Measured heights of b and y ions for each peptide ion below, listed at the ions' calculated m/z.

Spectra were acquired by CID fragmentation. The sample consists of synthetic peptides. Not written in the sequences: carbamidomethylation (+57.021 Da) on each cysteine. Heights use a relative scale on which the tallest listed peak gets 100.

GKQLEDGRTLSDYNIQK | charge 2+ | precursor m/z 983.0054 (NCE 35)
275.171|0.3[y2] 314.182|0.7[b3] 388.255|4.3[y3] 427.266|2.1[b4] 493.257|0.7[b9++] 502.298|7.1[y4]
541.280|0.5[y9++] 549.799|1.2[b10++] 556.309|3.8[b5] 593.315|2.4[b11++] 619.330|0.7[y10++] 647.841|6.9[y11++]
650.828|4.7[b12++] 665.362|55.7[y5] 671.336|25.0[b6] 705.355|2.0[y12++] 728.357|1.6[b7] 732.360|2.1[b13++]
769.876|0.8[y13++] 780.389|12.1[y6] 789.381|17.1[b14++] 826.418|6.5[y14++] 845.923|26.3[b15++] 867.421|12.9[y7]
884.458|9.6[b8] 890.447|6.8[y15++] 909.953|68.8[b16++] 954.495|2.9[y16++] 985.506|0.7[b9] 1081.552|7.2[y9]
1098.590|18.5[b10] 1185.622|5.6[b11] 1237.654|1.8[y10] 1294.675|59.0[y11] 1300.649|100.0[b12] 1409.702|12.8[y12]
1463.713|12.7[b13] 1538.745|4.7[y13] 1577.755|12.9[b14] 1651.829|3.2[y14] 1690.839|26.5[b15] 1779.887|0.1[y15]
1818.898|1.1[b16]

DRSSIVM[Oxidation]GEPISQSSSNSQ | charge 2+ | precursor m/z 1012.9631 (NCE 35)
348.151|0.7[y3] 359.167|0.6[b3] 435.183|1.7[y4] 446.199|2.2[b4] 496.229|0.2[b9++] 522.215|3.2[y5]
544.756|0.1[b10++] 559.283|10.5[b5] 601.298|0.4[b11++] 609.247|9.6[y6] 658.352|21.1[b6] 708.843|0.3[b13++]
737.306|4.3[y7] 752.359|0.5[b14++] 795.875|0.4[b15++] 805.387|18.8[b7] 824.338|35.2[y8] 839.391|1.1[b16++]
862.409|4.2[b8] 896.413|9.9[b17++] 937.422|1.2[y9] 939.929|26.9[b18++] 955.450|1.7[y18++] 991.451|100.0[b9]
1034.475|66.7[y10] 1088.504|1.4[b10] 1163.517|2.4[y11] 1201.588|76.6[b11] 1220.539|11.6[y12] 1288.620|9.9[b12]
1367.574|14.6[y13] 1416.679|22.8[b13] 1466.643|9.7[y14] 1503.711|8.5[b14] 1579.727|1.4[y15] 1590.743|5.9[b15]
1666.759|0.9[y16] 1677.775|3.8[b16] 1753.791|1.7[y17] 1791.818|1.1[b17] 1878.850|0.4[b18]

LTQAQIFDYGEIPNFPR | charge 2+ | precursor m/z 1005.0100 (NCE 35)
343.198|0.6[b3] 414.235|1.2[b4] 419.240|0.4[y3] 465.246|1.0[y8++] 533.283|0.6[y4] 542.293|1.6[b5]
604.291|0.1[y10++] 630.336|100.0[y5] 655.377|3.9[b6] 677.825|1.3[y11++] 734.367|7.1[y12++] 743.420|12.2[y6]
798.396|0.6[y13++] 802.446|3.3[b7] 833.915|2.4[y14++] 872.462|4.4[y7] 897.944|5.2[y15++] 917.473|4.3[b8]
929.484|17.9[y8] 948.468|7.5[y16++] 1080.536|6.1[b9] 1092.547|6.8[y9] 1137.557|2.2[b10] 1207.574|8.1[y10]
1266.600|9.4[b11] 1354.643|12.5[y11] 1379.684|46.2[b12] 1467.727|5.6[y12] 1476.737|1.3[b13] 1590.780|0.5[b14]
1595.785|1.9[y13] 1666.822|1.7[y14] 1737.848|3.7[b15] 1834.901|0.9[b16]

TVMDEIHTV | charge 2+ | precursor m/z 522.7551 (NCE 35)
201.123|26.8[b2] 219.134|2.2[y2] 235.142|5.3[y4++] 299.663|0.3[y5++] 332.164|3.6[b3] 356.193|7.8[y3]
357.177|0.7[y6++] 413.692|1.1[b7++] 422.697|16.5[y7++] 447.191|83.0[b4] 464.216|7.7[b8++] 469.277|7.9[y4]
472.231|1.1[y8++] 576.233|3.4[b5] 598.320|4.6[y5] 689.317|3.9[b6] 713.346|16.5[y6] 826.376|7.3[b7]
844.387|100.0[y7] 927.424|0.8[b8] 943.455|0.4[y8]

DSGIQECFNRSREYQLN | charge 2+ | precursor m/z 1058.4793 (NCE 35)
373.172|6.3[b4] 374.203|2.1[y3] 501.230|4.7[b5] 533.275|1.7[y8++] 537.267|2.5[y4] 590.297|1.9[y9++]
604.262|2.1[b10++] 630.273|10.5[b6] 647.778|5.6[b11++] 663.831|7.2[y10++] 666.309|2.6[y5] 725.828|60.0[b12++]
743.846|100.0[y11++] 790.304|94.7[b7] 790.350|94.7[b13++] 808.368|8.2[y12++] 822.410|16.8[y6] 871.881|21.8[b14++]
872.397|25.7[y13++] 909.442|37.5[y7] 928.939|13.7[y14++] 935.910|74.6[b15++] 937.372|10.6[b8] 957.450|40.8[y15++]
1051.415|5.1[b9] 1065.544|7.0[y8] 1179.587|12.9[y9] 1207.516|51.2[b10] 1294.548|18.4[b11] 1326.655|3.9[y10]
1450.649|6.6[b12] 1486.686|2.3[y11] 1579.692|1.5[b13] 1615.728|0.8[y12] 1742.755|0.8[b14] 1743.787|0.7[y13]
1870.814|0.2[b15] 1913.892|0.1[y15]

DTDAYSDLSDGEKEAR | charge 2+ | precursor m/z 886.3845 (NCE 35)
246.156|0.4[y2] 332.109|10.7[b3] 375.199|11.2[y3] 403.146|13.0[b4] 446.212|0.3[y8++] 502.754|3.8[y9++]
503.294|22.6[y4] 560.267|4.8[y10++] 566.209|18.2[b5] 603.784|9.4[y11++] 632.336|4.5[y5] 653.241|8.7[b6]
685.315|27.2[y12++] 689.358|100.0[y6] 699.289|1.5[b13++] 720.834|68.1[y13++] 768.268|8.4[b7] 778.347|17.2[y14++]
799.329|1.7[b15++] 804.385|23.4[y7] 828.871|53.7[y15++] 891.417|11.2[y8] 968.384|7.5[b9] 1004.501|57.3[y9]
1083.411|10.2[b10] 1119.528|30.5[y10] 1206.560|80.5[y11] 1269.475|10.7[b12] 1369.623|20.2[y12] 1397.570|3.0[b13]
1440.660|2.9[y13] 1526.613|22.4[b14] 1555.687|1.4[y14] 1597.650|4.6[b15]

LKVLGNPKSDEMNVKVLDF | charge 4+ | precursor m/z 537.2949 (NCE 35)
166.086|21.3[y1] 171.131|0.3[b3++] 242.186|2.1[b2] 256.184|0.4[b5++] 281.113|24.9[y2] 284.188|0.7[b8+++]
311.184|1.7[y5++] 313.199|2.8[b9+++] 313.205|2.8[b6++] 341.255|4.3[b3] 351.541|0.6[b10+++] 360.718|3.4[y6++]
361.732|1.0[b7++] 394.197|3.7[y3] 417.740|11.6[y7++] 438.236|15.4[b12+++] 454.339|10.6[b4] 469.295|4.2[b9++]
475.575|5.9[y12+++] 476.250|43.7[b13+++] 483.260|12.9[y8++] 493.266|10.4[y4] 511.360|10.0[b5] 526.809|4.6[b10++]
547.781|1.3[y9++] 551.971|2.2[b15+++] 591.330|28.0[b11++] 605.295|1.8[y10++] 621.361|34.7[y5] 622.689|100.0[b17+++]
635.664|10.5[y17+++] 648.811|7.4[y11++] 656.850|34.1[b12++] 678.363|2.5[y18+++] 713.872|72.7[b13++] 720.429|15.8[y6]
722.456|67.7[b7] 761.385|1.9[y13++] 763.406|20.9[b14++] 818.406|2.1[y14++] 827.453|1.4[b15++] 834.472|9.6[y7]
850.551|0.5[b8] 903.459|0.1[y16++] 965.512|0.4[y8] 1017.040|0.2[y18++] 1094.555|0.2[y9]

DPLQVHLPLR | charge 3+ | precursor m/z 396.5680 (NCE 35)
175.119|0.7[y1] 193.132|2.2[y3++] 213.087|9.0[b2] 249.674|4.0[y4++] 288.203|1.8[y2] 318.203|8.3[y5++]
326.171|14.5[b3] 345.682|6.0[b6++] 367.737|27.7[y6++] 385.256|84.5[y3] 402.224|0.3[b7++] 431.767|16.7[y7++]
450.751|0.6[b8++] 454.230|5.1[b4] 488.309|100.0[y8++] 498.340|5.4[y4] 507.293|0.3[b9++] 536.835|6.5[y9++]
553.298|1.0[b5] 635.399|1.7[y5] 690.357|5.5[b6] 734.467|0.9[y6] 803.441|0.5[b7]

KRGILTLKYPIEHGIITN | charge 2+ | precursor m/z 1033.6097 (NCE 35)
342.225|0.5[b3] 455.309|1.4[b4] 460.277|0.6[y4] 497.272|0.1[y9++] 517.298|0.5[y5] 537.345|0.2[b9++]
568.393|4.0[b5] 642.414|0.6[b11++] 654.357|11.2[y6] 669.441|1.8[b6] 749.917|1.3[y13++] 775.464|22.1[b13++]
782.525|10.3[b7] 783.400|8.0[y7] 803.975|13.4[b14++] 860.517|70.1[b15++] 891.512|4.0[y16++] 896.484|3.2[y8]
910.620|35.9[b8] 917.059|100.0[b16++] 967.583|52.8[b17++] 969.562|18.5[y17++] 993.536|36.4[y9] 1073.683|37.7[b9]
1156.600|18.3[y10] 1170.736|2.0[b10] 1283.820|8.1[b11] 1284.695|12.7[y11] 1397.779|2.7[y12] 1412.862|20.3[b12]
1498.826|2.8[y13] 1549.921|6.5[b13] 1606.943|1.0[b14] 1611.911|1.3[y14] 1720.027|0.4[b15] 1724.995|0.1[y15]
1782.016|2.0[y16]

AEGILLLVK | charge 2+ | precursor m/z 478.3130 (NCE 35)
147.113|2.0[y1] 201.087|30.4[b2] 246.181|4.4[y2] 258.108|6.4[b3] 293.220|0.1[y5++] 359.265|6.8[y3]
371.193|14.1[b4] 378.273|0.4[y7++] 442.794|2.6[y8++] 472.349|8.7[y4] 484.277|1.1[b5] 585.433|43.6[y5]
597.361|4.2[b6] 698.517|4.9[y6] 710.445|4.5[b7] 755.539|100.0[y7] 809.513|7.6[b8] 884.582|1.3[y8]

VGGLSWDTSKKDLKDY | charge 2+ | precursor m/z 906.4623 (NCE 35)
297.108|1.2[y2] 327.203|1.0[b4] 414.235|1.6[b5] 425.203|9.8[y3] 538.287|12.8[y4] 549.295|0.4[y9++]
580.309|1.2[b11++] 600.314|4.0[b6] 606.809|1.6[y10++] 637.822|3.5[b12++] 653.314|9.5[y5] 694.364|18.4[b13++]
699.849|4.8[y11++] 715.341|9.6[b7] 743.365|13.5[y12++] 758.412|100.0[b14++] 781.409|12.7[y6] 799.907|5.3[y13++]
815.925|95.7[b15++] 816.389|95.7[b8] 828.417|13.6[y14++] 856.928|13.2[y15++] 909.504|0.3[y7] 996.536|7.4[y8]
1031.516|12.0[b10] 1097.584|25.6[y9] 1159.611|12.2[b11] 1212.611|18.6[y10] 1274.638|34.1[b12] 1387.722|19.0[b13]
1398.690|10.7[y11] 1485.722|8.8[y12] 1515.817|0.9[b14] 1598.806|0.2[y13] 1655.828|0.1[y14]

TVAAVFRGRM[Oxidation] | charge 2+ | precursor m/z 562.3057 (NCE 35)
166.053|9.4[y1] 201.123|15.3[b2] 272.160|16.4[b3] 322.154|2.0[y2] 343.198|15.5[b4] 373.221|0.2[b7++]
379.176|14.5[y3] 391.211|1.4[y6++] 426.729|6.6[y7++] 442.266|4.9[b5] 462.248|15.3[y8++] 479.783|100.0[b9++]
511.782|5.1[y9++] 535.277|6.3[y4] 589.334|1.3[b6] 682.345|4.0[y5] 745.436|13.0[b7] 781.414|4.3[y6]
802.457|2.0[b8] 852.451|1.6[y7] 923.488|2.6[y8] 958.558|18.6[b9]

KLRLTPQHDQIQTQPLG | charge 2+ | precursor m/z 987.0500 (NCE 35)
286.176|2.0[y3] 398.287|2.0[b3] 414.235|1.6[y4] 511.371|1.7[b4] 515.282|1.3[y5] 545.312|1.1[b9++]
609.341|1.7[b10++] 612.419|7.0[b5] 643.341|2.7[y6] 665.883|2.8[b11++] 681.344|1.3[y12++] 709.472|1.3[b6]
729.912|7.9[b12++] 756.425|1.6[y7] 780.436|9.1[b13++] 788.410|2.0[y14++] 837.531|10.3[b7] 844.466|100.0[b14++]
866.460|4.5[y15++] 884.484|8.7[y8] 892.992|18.8[b15++] 923.003|10.6[y16++] 949.534|58.6[b16++] 974.589|7.2[b8]
999.511|0.2[y9] 1089.616|26.7[b9] 1136.569|4.1[y10] 1217.675|6.3[b10] 1264.628|0.3[y11] 1330.759|14.6[b11]
1361.681|12.1[y12] 1458.818|9.9[b12] 1462.729|1.3[y13] 1559.865|2.7[b13] 1575.812|1.2[y14] 1687.924|8.5[b14]
1731.914|0.1[y15] 1844.998|0.2[y16]